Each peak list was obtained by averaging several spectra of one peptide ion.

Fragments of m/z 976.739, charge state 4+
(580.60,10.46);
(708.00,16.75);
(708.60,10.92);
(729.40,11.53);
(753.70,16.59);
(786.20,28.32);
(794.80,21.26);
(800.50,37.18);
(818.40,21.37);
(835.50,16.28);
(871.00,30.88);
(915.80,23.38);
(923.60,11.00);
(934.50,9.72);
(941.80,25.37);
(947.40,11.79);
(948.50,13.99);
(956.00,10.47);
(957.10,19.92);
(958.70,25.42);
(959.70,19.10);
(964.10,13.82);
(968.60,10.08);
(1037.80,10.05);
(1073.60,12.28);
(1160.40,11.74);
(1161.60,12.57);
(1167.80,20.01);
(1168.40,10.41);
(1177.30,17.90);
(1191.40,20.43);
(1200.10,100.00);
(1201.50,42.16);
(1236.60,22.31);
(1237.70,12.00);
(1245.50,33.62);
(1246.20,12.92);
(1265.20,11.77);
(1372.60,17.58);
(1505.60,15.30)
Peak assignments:
m/z 947.40: y8+
m/z 1161.60: y10+
m/z 708.00: y13++
m/z 786.20: y14++
m/z 835.50: y15++
m/z 871.00: y16++
m/z 964.10: y18++
m/z 1037.80: y19++
m/z 1200.10: y22++
m/z 800.50: y22+++
m/z 729.40: b7+
m/z 1160.40: b11+
m/z 1505.60: b14+
m/z 1167.80: b22++
m/z 1245.50: b23++
m/z 1073.60: b20-H2O++
m/z 1236.60: b23-H2O++
m/z 915.80: y25+++ or b17++
m/z 1372.60: y25++ or b26++
Sequence: AAINM(ox)LVM(ox)NLGSEEPDIM(ox)SVAVRPGVVDTPM(ox)QVSIR
Estimated probability: 90%
Could also be: n/a
Share of listed intensity explained: 56%
Bonds covered: 11 of 35
From protein: Uncharacterized oxidoreductase C30D10.05c (SPBC30D10.05c, O14351)
Residues: 155-190
Order not fixed by the main ion series: A1-V7, M8-G11, S12-E14, P15-I17, S19-V20, P24-V26, V27-D28, T29-R36

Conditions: The specimen is from Schizosaccharomyces pombe. Fragmentation method: CID. Low-resolution MS/MS; allow 0.5 m/z on fragment masses.